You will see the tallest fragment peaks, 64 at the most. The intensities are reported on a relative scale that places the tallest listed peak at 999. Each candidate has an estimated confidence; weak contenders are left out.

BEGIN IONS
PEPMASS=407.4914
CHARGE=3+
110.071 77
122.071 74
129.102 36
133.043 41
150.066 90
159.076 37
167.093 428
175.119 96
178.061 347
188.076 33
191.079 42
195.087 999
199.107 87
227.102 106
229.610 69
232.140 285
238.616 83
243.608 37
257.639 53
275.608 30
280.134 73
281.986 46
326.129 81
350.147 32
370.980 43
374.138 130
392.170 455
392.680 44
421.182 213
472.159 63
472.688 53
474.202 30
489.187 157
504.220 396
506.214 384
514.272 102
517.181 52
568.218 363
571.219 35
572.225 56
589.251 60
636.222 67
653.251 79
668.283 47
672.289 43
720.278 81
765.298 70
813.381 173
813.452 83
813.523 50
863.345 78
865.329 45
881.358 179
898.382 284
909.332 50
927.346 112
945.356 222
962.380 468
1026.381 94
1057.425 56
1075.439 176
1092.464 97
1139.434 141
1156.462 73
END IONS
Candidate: GHPEM(ox)M(ox)NC(cam)GR
Confidence: 99%
Runners-up: n/a
Mods: oxidation on M5, oxidation on M6 and carbamidomethylation on C8 | Formula: C45H73N17O17S3 | Theoretical neutral mass: 1219.4532 Da | Mass error: -0.7 ppm | Share of listed intensity explained: 59% | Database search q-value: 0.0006 | Protein match: Coilin-like protein (U6BQ51) | Protein positions: 33-42 | Measured neutral mass: 1219.452 Da
Fragment matches: 110.071 H immonium | 133.043 C(cam) immonium | 167.093 a2 | 175.119 y1 | 188.076 y3-NH3++ | 195.087 b2 | 199.107 internal PE-CO | 227.102 internal PE | 232.140 y2 | 275.608 b5-H2O++ | 374.138 internal PEM(ox) | 392.170 y3 | 421.182 b4 | 489.187 y4-NH3 | 504.220 b5-CH4SO | 506.214 y4 | 568.218 b5 | 589.251 y5-CH4SO | 636.222 y5-NH3 | 653.251 y5 | 765.298 b7-CH4SO | 865.329 y7-CH4SO | 962.380 y8-CH4SO | 1026.381 y8

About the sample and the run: Organism(s): Nicotiana benthamiana. Digestion enzyme: trypsin. Fragment peaks have been charge-reduced to 1+ wherever their charge could be determined.